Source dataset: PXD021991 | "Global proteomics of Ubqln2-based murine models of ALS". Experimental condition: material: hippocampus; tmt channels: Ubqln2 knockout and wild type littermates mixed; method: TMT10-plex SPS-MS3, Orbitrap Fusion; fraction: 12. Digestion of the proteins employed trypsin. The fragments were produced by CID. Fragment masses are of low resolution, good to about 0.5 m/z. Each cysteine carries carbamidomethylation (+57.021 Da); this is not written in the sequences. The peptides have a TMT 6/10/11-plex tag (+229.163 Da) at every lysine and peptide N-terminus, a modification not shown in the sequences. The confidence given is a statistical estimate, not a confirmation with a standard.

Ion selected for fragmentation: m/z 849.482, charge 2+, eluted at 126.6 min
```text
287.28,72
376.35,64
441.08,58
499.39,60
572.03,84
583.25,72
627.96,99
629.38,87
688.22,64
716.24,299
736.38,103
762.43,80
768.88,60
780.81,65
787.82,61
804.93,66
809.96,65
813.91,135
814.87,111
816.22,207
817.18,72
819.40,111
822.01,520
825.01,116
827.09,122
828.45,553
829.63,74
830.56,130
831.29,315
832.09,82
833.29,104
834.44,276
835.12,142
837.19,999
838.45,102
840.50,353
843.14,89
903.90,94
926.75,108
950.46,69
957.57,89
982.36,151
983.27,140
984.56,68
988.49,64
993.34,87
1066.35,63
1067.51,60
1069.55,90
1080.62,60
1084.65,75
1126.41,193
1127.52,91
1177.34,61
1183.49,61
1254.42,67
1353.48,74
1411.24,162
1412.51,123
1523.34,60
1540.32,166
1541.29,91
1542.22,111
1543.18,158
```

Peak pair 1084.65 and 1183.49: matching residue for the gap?
A residue mass of 99.07, that of valine (V), matches the observed gap of 98.84.

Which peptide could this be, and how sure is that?
#1 GPGMGSPLASVAVVAR, 0.99

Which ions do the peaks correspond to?
982.36 (y10), 1069.55 (y11), 1126.41 (y12), 287.28 (b1), 441.08 (b3), 572.03 (b4), 716.24 (b6), 1084.65 (b10), 1183.49 (b11), 1254.42 (b12), 1353.48 (b13), 1066.35 (b10-H2O), 688.22 (a6), 629.38 (b5 or y13++), 840.50 (precursor-H2O++), 1127.52 (y12 13C)